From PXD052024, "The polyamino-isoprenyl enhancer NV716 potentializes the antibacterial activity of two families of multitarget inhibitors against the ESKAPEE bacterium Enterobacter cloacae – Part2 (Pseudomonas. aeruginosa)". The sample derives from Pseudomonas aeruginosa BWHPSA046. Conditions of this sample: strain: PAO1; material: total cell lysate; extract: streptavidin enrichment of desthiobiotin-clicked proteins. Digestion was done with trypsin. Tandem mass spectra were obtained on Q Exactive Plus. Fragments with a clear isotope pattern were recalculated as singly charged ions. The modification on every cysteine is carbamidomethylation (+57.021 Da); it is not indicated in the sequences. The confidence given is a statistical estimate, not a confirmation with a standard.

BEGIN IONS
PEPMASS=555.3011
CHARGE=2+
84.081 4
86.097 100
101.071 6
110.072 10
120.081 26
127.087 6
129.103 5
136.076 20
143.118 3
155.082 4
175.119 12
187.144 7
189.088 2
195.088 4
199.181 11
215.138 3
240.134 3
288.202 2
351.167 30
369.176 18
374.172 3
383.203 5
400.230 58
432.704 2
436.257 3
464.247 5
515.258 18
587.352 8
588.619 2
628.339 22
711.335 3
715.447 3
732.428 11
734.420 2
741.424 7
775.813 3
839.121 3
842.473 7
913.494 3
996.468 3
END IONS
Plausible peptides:
1) (pyro)-QGVTLLDPQR [high, 99%]
Mods: cyclisation to pyroglutamate on the N-terminus | Formula: C48H80N14O16 | Theoretical neutral mass: 1108.5877 Da | Intensity explained: 67% | Source protein: Bifunctional protein GlmU (glmU, Q9HT22) | Neutral mass: 1108.588 Da
Marked peaks:
175.119,y1 +R
400.230,y3 +PQ
515.258,y4 +D
628.339,y5 +L
741.424,y6 +L
842.473,y7 +T
369.176,b4
383.203,y3-17
351.167,b4-18
464.247,b5-18
240.134,a3
187.144,int. TL-28
215.138,int. TL
86.097,Imm-L/I
101.071,Imm-Q